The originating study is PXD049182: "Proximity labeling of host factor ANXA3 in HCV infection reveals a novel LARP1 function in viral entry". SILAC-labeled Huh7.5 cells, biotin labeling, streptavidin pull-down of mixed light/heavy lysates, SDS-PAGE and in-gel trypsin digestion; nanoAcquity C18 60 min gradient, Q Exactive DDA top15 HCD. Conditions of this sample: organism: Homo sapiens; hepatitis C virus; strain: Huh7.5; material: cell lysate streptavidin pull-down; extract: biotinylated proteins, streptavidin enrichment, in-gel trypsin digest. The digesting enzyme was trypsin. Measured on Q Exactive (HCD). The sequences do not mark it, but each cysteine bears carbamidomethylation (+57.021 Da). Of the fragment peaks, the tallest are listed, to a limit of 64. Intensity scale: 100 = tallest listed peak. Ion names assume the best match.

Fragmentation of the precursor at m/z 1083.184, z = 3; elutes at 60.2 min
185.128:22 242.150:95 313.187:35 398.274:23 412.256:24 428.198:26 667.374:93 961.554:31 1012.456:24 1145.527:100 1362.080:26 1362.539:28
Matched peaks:
y6: 667.37
y9: 961.55
y20²⁺: 1145.53
y24²⁺: 1362.08
b2: 185.13
b3: 242.15
b4: 313.19
PGLC internal: 428.20
Ranked matches:
1. ALGALVDSCAPGLCPDWDSWDASK[Label:13C(6)15N(2)]PVTNAR[Label:13C(6)15N(4)] | low
Measured neutral mass: 3246.530 Da